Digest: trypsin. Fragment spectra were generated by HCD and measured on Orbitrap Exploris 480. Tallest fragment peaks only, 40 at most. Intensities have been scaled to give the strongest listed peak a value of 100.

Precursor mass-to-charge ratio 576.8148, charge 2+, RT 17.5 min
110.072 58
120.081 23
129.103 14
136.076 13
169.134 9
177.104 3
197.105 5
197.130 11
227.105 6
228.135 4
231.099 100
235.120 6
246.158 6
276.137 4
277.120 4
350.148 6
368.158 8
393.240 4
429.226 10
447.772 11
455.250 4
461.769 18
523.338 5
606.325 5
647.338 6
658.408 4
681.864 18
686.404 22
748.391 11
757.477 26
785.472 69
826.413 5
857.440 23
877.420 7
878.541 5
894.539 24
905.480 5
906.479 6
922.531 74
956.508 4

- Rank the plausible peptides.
  GRLPVYVHPD
How sure: 99%

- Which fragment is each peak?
  231.099	y2
368.158	y3
826.413	y7
523.338	b5
686.404	b6
785.472	b7
393.240	b7(2+)
922.531	b8
461.769	b8(2+)
350.148	y3-H2O
197.105	b2-NH3
658.408	a6
757.477	a7
894.539	a8
169.134	int(PV-CO)
197.130	int(PV)
235.120	int(HP)
110.072	Imm-H
136.076	Imm-Y

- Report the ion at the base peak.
  m/z 231.099 represents y2, namely the last 2 residues (PD), charge 1+.

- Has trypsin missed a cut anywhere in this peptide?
  The count is 1, after R2.

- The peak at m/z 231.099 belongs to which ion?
  m/z 231.099 is labelled y2, which refers to the last 2 residues (PD), charge 1+.